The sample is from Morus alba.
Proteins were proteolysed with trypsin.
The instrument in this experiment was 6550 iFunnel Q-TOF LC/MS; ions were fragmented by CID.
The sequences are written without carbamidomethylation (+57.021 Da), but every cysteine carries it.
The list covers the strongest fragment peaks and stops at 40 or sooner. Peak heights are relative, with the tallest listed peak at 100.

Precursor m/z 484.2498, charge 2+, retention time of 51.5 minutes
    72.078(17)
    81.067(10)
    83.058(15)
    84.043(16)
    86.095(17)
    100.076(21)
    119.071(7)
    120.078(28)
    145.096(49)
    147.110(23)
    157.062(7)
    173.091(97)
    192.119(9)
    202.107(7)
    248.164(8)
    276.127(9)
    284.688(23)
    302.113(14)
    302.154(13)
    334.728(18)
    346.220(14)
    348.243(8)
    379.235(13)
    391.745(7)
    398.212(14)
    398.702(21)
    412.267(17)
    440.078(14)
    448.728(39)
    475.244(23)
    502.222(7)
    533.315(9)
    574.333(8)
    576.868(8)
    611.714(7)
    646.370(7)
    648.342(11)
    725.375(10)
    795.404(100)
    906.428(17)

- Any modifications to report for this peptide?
  Nope.

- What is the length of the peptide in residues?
  A total of 8 residues.

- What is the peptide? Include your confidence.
  ATFDCLLK
Certainty: probable

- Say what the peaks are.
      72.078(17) ?
    81.067(10) ?
    83.058(15) ?
    84.043(16) ?
    86.095(17) L/I immonium
    100.076(21) ?
    119.071(7) ?
    120.078(28) F immonium
    145.096(49) a2
    147.110(23) y1
    157.062(7) ?
    173.091(97) b2
    192.119(9) ?
    202.107(7) ?
    248.164(8) ?
    276.127(9) ?
    284.688(23) ?
    302.113(14) ?
    302.154(13) b3-H2O
    334.728(18) ?
    346.220(14) ?
    348.243(8) ?
    379.235(13) ?
    391.745(7) ?
    398.212(14) y6++
    398.702(21) ?
    412.267(17) ?
    440.078(14) ?
    448.728(39) y7++
    475.244(23) prec-H2O++
    502.222(7) ?
    533.315(9) y4
    574.333(8) ?
    576.868(8) ?
    611.714(7) ?
    646.370(7) ?
    648.342(11) y5
    725.375(10) ?
    795.404(100) y6
    906.428(17) ?

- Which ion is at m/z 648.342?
  You are looking at y5 at m/z 648.342, which corresponds to the last 5 residues (DCLLK), charge 1+.

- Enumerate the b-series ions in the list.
  b2.

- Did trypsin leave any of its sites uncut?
  Zero missed sites.